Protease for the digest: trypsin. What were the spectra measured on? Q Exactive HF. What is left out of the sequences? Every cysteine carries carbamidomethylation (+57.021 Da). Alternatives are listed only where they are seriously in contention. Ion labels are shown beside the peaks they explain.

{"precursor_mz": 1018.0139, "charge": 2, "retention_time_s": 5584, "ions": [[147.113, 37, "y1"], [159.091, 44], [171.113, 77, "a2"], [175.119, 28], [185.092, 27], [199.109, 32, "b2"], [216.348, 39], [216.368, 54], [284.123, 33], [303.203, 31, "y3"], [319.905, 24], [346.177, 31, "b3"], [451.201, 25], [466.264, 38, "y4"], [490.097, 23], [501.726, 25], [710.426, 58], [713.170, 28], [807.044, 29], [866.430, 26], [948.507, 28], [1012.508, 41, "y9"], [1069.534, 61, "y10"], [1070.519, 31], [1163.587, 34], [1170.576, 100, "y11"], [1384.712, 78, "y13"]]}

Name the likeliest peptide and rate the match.
1. TPFGTFTLTGGNVFEYGVK - 0.99

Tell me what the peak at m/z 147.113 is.
The m/z 147.113 peak is y1, meaning the last residue (K), charge 1+.